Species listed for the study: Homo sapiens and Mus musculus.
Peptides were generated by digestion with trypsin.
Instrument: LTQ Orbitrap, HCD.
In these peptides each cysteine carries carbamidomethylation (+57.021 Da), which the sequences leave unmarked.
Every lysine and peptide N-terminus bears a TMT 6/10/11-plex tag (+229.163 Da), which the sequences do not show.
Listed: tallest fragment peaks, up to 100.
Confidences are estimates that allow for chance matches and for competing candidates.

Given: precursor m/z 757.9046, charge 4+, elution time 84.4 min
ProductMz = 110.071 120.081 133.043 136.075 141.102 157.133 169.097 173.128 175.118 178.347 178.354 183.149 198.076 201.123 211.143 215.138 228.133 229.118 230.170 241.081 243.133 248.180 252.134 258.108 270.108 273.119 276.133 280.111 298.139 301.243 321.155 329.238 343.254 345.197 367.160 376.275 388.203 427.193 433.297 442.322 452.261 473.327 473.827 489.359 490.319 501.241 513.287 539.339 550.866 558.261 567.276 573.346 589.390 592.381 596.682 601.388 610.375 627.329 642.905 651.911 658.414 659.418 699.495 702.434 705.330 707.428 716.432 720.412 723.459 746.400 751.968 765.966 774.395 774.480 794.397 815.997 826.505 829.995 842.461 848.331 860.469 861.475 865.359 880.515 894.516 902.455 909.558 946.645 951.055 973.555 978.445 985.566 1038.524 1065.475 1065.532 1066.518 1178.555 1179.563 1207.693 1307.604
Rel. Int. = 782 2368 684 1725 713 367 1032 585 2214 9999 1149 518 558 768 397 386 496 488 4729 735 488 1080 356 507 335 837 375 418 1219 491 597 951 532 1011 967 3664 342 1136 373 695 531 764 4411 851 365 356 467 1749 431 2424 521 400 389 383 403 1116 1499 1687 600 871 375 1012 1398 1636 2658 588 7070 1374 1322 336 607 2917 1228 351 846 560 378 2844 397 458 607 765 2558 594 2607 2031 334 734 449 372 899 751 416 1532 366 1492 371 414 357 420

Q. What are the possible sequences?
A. VLFKPGTTEVQELALCYGGM(ox)ANR [very high]

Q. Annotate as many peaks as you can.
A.
ion	m/z
immonium F	120.08
immonium C(cam)	133.04
immonium Y	136.08
y1	175.12
intact tag	230.17
a1	301.24
b1	329.24
b2	442.32
b4^2	473.83
b6^2	550.87
b3	589.39
b7-H2O^2	592.38
b7^2	601.39
b8-H2O^2	642.91
b8^2	651.91
b9-H2O^2	707.43
b9^2	716.43
b10^2	765.97
b11^2	830.00
b12^2	894.52
b4	946.65
b13^2	951.06
Another precursor seems to contribute: DPANFQYPAESVLAYK (3+), giving y1 376.28, b3 513.29, y2 539.34, y3 610.38, b4 627.33, y4 723.46, b5 774.40, b6 902.46, y6 909.56